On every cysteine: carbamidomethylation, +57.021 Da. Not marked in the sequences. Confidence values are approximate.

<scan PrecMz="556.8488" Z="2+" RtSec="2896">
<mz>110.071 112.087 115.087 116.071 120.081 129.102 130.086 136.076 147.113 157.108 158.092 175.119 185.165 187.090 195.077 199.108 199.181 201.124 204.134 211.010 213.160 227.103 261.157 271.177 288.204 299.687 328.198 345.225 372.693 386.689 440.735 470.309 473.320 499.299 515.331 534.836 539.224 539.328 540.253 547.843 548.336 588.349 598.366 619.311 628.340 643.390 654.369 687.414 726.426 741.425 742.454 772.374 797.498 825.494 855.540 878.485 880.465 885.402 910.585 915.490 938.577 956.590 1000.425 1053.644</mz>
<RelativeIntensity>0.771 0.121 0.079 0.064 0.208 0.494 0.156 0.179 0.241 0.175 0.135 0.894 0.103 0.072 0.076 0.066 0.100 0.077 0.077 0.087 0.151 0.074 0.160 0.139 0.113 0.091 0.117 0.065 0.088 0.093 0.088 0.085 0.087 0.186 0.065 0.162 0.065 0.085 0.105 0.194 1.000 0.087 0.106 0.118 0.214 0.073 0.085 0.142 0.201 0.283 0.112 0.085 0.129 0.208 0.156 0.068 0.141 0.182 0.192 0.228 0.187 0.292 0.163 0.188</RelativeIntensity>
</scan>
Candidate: RTLVQQVIR
Match probability: 99%
Mods: none | Chemical formula: C48H89N17O13 | Cleavages seen: 8 of 8 | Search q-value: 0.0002 | Protein: AMMECR1 domain-containing protein (Q6EXA5) | Location: 35-43 | Species: Dehalobacter restrictus | Observed mass: 1111.683 Da | Cleavage: one end was not made by the enzyme | Order taken from the database: none
Labelled peaks:
112.087	immonium R-NH3
157.108	y1-H2O
158.092	y1-NH3
175.119	y1
271.177	y2-NH3
288.204	y2
299.687	b5²⁺
470.309	b4
515.331	y4
547.843	p-H2O²⁺
548.336	p-NH3²⁺
598.366	b5
643.390	y5
726.426	b6
742.454	y6
797.498	a7
825.494	b7
855.540	y7
910.585	a8
938.577	b8
956.590	y8

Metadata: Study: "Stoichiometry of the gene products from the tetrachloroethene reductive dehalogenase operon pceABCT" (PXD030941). The sample was taken from Dehalobacter restrictus. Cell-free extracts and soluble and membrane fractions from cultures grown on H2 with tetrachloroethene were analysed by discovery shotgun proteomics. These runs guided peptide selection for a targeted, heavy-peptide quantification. The protein sample was treated with trypsin for digestion. Measured on Orbitrap Exploris 480 (HCD).